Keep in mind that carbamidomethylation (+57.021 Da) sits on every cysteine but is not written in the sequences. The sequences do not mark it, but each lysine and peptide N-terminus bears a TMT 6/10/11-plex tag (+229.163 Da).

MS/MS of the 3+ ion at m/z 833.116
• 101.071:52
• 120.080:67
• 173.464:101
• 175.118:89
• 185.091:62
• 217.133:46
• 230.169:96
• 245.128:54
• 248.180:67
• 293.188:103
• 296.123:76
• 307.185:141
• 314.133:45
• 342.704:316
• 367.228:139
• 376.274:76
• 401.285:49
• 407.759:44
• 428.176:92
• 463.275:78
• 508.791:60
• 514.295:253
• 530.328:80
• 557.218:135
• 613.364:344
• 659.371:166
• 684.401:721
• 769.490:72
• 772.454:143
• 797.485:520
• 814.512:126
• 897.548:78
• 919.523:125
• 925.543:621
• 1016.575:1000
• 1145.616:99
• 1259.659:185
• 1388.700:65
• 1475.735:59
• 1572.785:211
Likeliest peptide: HFVALQPSENEPFIEEIIR (confident)
Modified residues: only the fixed ones; Chemical formula: C112[13C]4H178N27[15N]O33; Calculated monoisotopic mass: 2496.3216 Da; Intensity explained: 92%; Backbone bonds with an ion: 17 of 18; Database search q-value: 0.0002; Source protein: Exportin-1 C-terminal domain-containing protein (CTHT_0002400, G0RZB7); Species: Chaetomium thermophilum; Order not fixed by the main ion series: none
Assigned peaks: 175.118 -> y1, 401.285 -> y3, 530.328 -> y4, 659.371 -> y5, 772.454 -> y6, 919.523 -> y7, 1016.575 -> y8, 508.791 -> y8++, 1145.616 -> y9, 1259.659 -> y10, 1388.700 -> y11, 1475.735 -> y12, 1572.785 -> y13, 367.228 -> b1, 514.295 -> b2, 613.364 -> b3, 307.185 -> b3++, 684.401 -> b4, 342.704 -> b4++, 797.485 -> b5, 925.543 -> b6, 463.275 -> b6++, 769.490 -> a5, 897.548 -> a6, 185.091 -> internal PS, 217.133 -> internal PF-CO, 245.128 -> internal PF, 296.123 -> internal PSE-H2O, 314.133 -> internal PSE, 428.176 -> internal PSEN, 557.218 -> internal PSENE, 101.071 -> imm(Q), 120.080 -> imm(F), 230.169 -> cleaved tag

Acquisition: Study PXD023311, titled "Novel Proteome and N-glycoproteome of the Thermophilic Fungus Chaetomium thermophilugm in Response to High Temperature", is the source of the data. The origin of the sample is Thermochaetoides thermophila. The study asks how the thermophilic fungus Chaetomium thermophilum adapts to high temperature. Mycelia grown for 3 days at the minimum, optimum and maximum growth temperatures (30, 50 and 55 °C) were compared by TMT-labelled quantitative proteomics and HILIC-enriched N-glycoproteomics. Conditions of this sample: strain: CGMCC 3.17990; material: mycelium; medium: CCM medium; time: 3 days growth; temperature: 30, 50 and 55 °C mixed in one TMT set; fraction: 14. The sample was digested using trypsin. Instrument = Q Exactive Plus; fragmentation = HCD.